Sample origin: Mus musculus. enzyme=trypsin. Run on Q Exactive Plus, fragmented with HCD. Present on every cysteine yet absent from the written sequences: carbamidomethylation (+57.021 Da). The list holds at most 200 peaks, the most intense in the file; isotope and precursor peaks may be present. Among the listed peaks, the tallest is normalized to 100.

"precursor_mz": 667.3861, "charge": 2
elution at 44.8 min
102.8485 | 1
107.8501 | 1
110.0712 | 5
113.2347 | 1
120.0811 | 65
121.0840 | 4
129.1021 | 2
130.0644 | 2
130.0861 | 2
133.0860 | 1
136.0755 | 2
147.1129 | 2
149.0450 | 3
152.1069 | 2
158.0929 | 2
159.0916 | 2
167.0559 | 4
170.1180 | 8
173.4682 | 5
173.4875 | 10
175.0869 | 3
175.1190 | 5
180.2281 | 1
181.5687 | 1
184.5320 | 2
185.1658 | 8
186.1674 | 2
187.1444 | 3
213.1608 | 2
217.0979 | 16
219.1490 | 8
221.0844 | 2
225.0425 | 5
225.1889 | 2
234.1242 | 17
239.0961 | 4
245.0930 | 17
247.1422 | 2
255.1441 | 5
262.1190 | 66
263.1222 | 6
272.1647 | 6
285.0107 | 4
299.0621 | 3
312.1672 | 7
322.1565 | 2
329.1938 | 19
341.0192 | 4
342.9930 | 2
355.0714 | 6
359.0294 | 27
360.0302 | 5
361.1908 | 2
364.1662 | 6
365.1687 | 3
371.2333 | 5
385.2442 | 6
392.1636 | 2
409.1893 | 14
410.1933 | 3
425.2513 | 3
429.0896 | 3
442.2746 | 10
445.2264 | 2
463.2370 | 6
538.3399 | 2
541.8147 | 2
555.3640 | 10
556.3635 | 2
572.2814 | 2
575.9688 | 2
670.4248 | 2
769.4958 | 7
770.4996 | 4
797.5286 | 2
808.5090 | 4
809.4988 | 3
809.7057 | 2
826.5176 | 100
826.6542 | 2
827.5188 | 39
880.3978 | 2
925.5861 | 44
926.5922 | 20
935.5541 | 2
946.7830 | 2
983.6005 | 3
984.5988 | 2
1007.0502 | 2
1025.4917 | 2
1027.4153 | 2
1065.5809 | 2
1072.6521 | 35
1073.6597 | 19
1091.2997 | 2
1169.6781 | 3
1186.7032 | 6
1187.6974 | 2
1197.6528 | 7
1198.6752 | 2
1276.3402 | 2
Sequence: FNFVGK[hydroxyisobutyryl]LLGPR 90%
Modifications: hydroxyisobutyrylation on K6
Molecular formula: C64H100N16O15
Calculated mass: 1332.7554 Da
Intensity explained: 69%
Backbone bonds with an ion: 9 of 10
Measured neutral mass: 1332.758 Da
Order not fixed by the main ion series: G9-P10
Peak assignments:
m/z 826.5176: y7
m/z 262.1190: b2
m/z 120.0811: imm(F)
m/z 925.5861: y8
m/z 827.5188: y7 M+1
m/z 1072.6521: y9
m/z 926.5922: y8 M+1
m/z 1073.6597: y9 M+1
m/z 329.1938: y3
m/z 234.1242: a2
m/z 245.0930: b2-NH3
m/z 409.1893: b3
m/z 555.3640: y5
m/z 442.2746: y4
m/z 312.1672: y3-NH3
m/z 769.4958: y6
m/z 1186.7032: y10
m/z 263.1222: b2 M+1
m/z 385.2442: internal GK[hydroxyisobutyryl]L
m/z 175.1190: y1
m/z 255.1441: y2-NH3
m/z 770.4996: y6 M+1
m/z 121.0840: imm(F) M+1
m/z 425.2513: y4-NH3
m/z 1169.6781: y10-NH3
m/z 410.1933: b3 M+1
m/z 809.4988: y7-NH3
m/z 361.1908: internal NFV
m/z 1187.6974: y10 M+1
m/z 556.3635: y5 M+1
m/z 538.3399: y5-NH3
m/z 392.1636: b3-NH3
m/z 158.0929: y1-NH3